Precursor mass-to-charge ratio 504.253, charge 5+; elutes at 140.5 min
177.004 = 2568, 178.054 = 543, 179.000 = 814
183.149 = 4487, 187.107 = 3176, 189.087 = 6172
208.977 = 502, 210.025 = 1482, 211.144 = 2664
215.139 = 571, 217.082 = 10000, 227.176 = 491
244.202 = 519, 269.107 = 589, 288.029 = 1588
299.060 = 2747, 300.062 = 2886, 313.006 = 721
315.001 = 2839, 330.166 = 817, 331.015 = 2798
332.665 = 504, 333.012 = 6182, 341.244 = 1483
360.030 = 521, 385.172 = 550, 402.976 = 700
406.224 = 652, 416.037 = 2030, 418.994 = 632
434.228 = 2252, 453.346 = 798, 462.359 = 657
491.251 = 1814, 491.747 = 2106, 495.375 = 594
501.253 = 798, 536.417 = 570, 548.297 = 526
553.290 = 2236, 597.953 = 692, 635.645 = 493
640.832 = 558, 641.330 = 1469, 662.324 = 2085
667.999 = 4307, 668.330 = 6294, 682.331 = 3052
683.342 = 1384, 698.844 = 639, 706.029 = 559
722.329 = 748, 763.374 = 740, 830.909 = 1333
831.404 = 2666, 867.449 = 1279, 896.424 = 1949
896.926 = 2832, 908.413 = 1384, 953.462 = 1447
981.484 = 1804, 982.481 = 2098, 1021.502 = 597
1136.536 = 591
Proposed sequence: SVSELPIMHQDWLNGKEFKCR (0.99)
Elemental formula: C111H173N31O32S2; Theoretical neutral mass: 2516.2304 Da; Matched intensity: 34%; Bonds covered: 11 of 20; Measured neutral mass: 2516.229 Da
Annotation:
177.004 = 2568 ?, 178.054 = 543 ?, 179.000 = 814 ?
183.149 = 4487 ?, 187.107 = 3176 b2, 189.087 = 6172 ?
208.977 = 502 ?, 210.025 = 1482 ?, 211.144 = 2664 ?
215.139 = 571 ?, 217.082 = 10000 ?, 227.176 = 491 ?
244.202 = 519 ?, 269.107 = 589 ?, 288.029 = 1588 ?
299.060 = 2747 ?, 300.062 = 2886 ?, 313.006 = 721 ?
315.001 = 2839 ?, 330.166 = 817 int. SEL, 331.015 = 2798 ?
332.665 = 504 y5-H2O²⁺, 333.012 = 6182 ?, 341.244 = 1483 ?
360.030 = 521 ?, 385.172 = 550 b4-H2O, 402.976 = 700 ?
406.224 = 652 y3, 416.037 = 2030 ?, 418.994 = 632 ?
434.228 = 2252 y7²⁺, 453.346 = 798 ?, 462.359 = 657 ?
491.251 = 1814 y8²⁺, 491.747 = 2106 ?, 495.375 = 594 ?
501.253 = 798 ?, 536.417 = 570 ?, 548.297 = 526 ?
553.290 = 2236 y4, 597.953 = 692 y14³⁺, 635.645 = 493 y15³⁺
640.832 = 558 y10²⁺, 641.330 = 1469 ?, 662.324 = 2085 ?
667.999 = 4307 y16³⁺, 668.330 = 6294 y16³⁺+i, 682.331 = 3052 y5
683.342 = 1384 ?, 698.844 = 639 ?, 706.029 = 559 ?
722.329 = 748 int. PIMHQD, 763.374 = 740 ?, 830.909 = 1333 y13²⁺
831.404 = 2666 ?, 867.449 = 1279 y7, 896.424 = 1949 y14²⁺
896.926 = 2832 y14²⁺+i, 908.413 = 1384 ?, 953.462 = 1447 ?
981.484 = 1804 y8, 982.481 = 2098 y8+i, 1021.502 = 597 ?
1136.536 = 591 ?

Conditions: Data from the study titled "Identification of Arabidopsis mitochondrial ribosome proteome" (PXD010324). The sample was sourced from Arabidopsis thaliana. Sample conditions: material: purified mitochondria from flowers; dose: 100 mM KCl. Digestion of the proteins employed trypsin. These spectra were measured on Q Exactive.